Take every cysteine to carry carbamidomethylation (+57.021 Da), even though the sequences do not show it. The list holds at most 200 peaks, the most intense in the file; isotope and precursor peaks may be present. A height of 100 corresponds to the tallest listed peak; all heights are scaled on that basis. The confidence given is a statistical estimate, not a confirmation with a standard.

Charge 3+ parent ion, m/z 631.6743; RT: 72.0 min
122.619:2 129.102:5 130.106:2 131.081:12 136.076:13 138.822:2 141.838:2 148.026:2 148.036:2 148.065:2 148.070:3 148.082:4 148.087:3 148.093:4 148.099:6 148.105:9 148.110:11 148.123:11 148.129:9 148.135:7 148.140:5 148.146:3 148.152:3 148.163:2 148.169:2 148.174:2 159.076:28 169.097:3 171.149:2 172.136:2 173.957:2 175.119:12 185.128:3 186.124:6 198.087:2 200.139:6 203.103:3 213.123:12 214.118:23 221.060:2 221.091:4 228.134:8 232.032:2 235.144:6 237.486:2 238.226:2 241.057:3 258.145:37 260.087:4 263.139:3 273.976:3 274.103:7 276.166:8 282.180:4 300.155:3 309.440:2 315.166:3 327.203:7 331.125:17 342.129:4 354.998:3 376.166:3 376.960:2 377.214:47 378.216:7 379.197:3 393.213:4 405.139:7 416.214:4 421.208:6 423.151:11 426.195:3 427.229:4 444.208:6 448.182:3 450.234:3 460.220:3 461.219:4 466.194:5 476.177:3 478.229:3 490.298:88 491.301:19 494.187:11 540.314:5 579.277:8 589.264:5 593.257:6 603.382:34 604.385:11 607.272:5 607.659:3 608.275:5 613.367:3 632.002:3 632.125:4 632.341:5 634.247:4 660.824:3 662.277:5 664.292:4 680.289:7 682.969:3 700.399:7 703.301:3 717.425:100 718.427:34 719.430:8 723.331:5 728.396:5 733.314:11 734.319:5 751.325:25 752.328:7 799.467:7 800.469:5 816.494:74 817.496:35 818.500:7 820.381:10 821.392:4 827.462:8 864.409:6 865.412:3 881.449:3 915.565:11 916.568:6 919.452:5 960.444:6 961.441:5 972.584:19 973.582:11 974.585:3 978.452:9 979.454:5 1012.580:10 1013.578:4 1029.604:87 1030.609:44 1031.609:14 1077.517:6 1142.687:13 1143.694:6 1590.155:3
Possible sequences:
#1 SAVYGSDAIGGVVNIITTR, probability 99%
Modifications: none
Formula: C82H137N23O28
Calculated mass: 1892.0003 Da
Precursor error: +0.4 ppm
Matched intensity: 77%
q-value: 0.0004
From protein: Vitamin B12 transporter BtuB (btuB, Q8X714)
Species: Escherichia coli
Assignments:
a2: 131.081
imm(Y): 136.076
b2: 159.076
y1: 175.119
AI internal: 185.128
VN-28 internal: 186.124
NI-28 internal: 200.139
TT internal: 203.103
VN internal: 214.118
YG internal: 221.091
NI internal: 228.134
VY-28 internal: 235.144
b3: 258.145
GSD internal: 260.087
VY internal: 263.139
SDA internal: 274.103
y2: 276.166
DAI internal: 300.155
VNI internal: 327.203
GSDA internal: 331.125
y3: 377.214
y3 M+1: 378.216
a4: 393.213
b4: 421.208
YGSD internal: 423.151
a5: 450.234
b5-18: 460.220
b5: 478.229
y4: 490.298
y4 M+1: 491.301
y5: 603.382
y5 M+1: 604.385
b7-18: 662.277
b7: 680.289
y6-17: 700.399
y6: 717.425
y6 M+1: 718.427
y6 M+2: 719.430
a8: 723.331
y15-17^2: 728.396
b8-18: 733.314
b8-18 M+1: 734.319
b8: 751.325
b8 M+1: 752.328
y7-17: 799.467
y7-17 M+1: 800.469
y7: 816.494
y7 M+1: 817.496
y7 M+2: 818.500
b9: 864.409
b9 M+1: 865.412
y8: 915.565
y8 M+1: 916.568
b11-18: 960.444
b11-18 M+1: 961.441
y9: 972.584
y9 M+1: 973.582
y9 M+2: 974.585
b11: 978.452
b11 M+1: 979.454
y10-17: 1012.580
y10-17 M+1: 1013.578
y10: 1029.604
y10 M+1: 1030.609
y10 M+2: 1031.609
b12: 1077.517
y11: 1142.687
y11 M+1: 1143.694

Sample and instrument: Taxon: Escherichia coli. Escherichia coli K12 cells were grown with the photo-reactive amino acid photo-leucine and UV crosslinked in vivo; the membrane fraction was digested and crosslinked peptides enriched by strong cation exchange and size-exclusion chromatography. The crosslinks serve as distance restraints for AlphaLink, a modified AlphaFold2 that integrates experimental contacts into structure prediction. The proteins underwent trypsin digestion. Acquired on Orbitrap Fusion Lumos.